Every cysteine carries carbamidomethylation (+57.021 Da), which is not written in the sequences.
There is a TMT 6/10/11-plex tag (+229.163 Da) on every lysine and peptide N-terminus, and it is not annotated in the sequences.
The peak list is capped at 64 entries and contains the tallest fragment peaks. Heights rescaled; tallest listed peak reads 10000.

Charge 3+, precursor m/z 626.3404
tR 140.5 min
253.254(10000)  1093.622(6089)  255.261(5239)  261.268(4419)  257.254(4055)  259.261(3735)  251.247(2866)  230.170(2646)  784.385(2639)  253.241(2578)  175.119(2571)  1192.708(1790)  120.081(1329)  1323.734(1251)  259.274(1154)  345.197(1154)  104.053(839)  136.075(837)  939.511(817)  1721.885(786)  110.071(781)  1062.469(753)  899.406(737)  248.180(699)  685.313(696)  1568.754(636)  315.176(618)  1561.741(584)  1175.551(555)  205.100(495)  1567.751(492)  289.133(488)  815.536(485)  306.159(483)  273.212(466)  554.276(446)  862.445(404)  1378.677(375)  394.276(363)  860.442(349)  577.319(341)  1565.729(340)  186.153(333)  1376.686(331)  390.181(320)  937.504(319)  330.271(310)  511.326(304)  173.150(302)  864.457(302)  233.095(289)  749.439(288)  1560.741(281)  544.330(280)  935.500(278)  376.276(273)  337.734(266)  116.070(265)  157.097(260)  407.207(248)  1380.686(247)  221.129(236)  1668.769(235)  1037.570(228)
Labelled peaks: 175.119 (y1 +R) | 306.159 (y2 +M) | 407.207 (y3 +T) | 554.276 (y4 +F) | 685.313 (y5 +M) | 784.385 (y6 +V) | 899.406 (y7 +D) | 1062.469 (y8 +Y) | 1175.551 (y9 +L) | 345.197 (b1 +D) | 815.536 (b3 +KL) | 1093.622 (b5 +YD) | 1192.708 (b6 +V) | 1323.734 (b7 +M) | 289.133 (y2-NH3) | 390.181 (y3-NH3) | 749.439 (int KLYD) | 104.053 (Imm-M) | 120.081 (Imm-F) | 136.075 (Imm-Y) | 230.170 (tag ion)
Peptide call: DKLYDVMFTMR
Confidence in the match: 99%
Modified residues: only the fixed ones; Calculated mass: 1875.9993 Da; Source protein: E3 SUMO-protein ligase RanBP2 (MGAL_10B086143, A0A8B6ERC0); Location: 381-391; Residues whose order the peaks leave open: none

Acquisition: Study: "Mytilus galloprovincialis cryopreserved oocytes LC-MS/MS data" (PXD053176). The sample was prepared from Mytilus galloprovincialis. The sample: material: oocytes; multiplexed conditions: seawater control, DMSO 1.5 M, ethylene glycol 1.5 M, each cryoprotectant with flash freezing or monitored slow freezing; fraction: 7. The digesting enzyme was trypsin. What were the spectra measured on? LTQ Orbitrap Elite.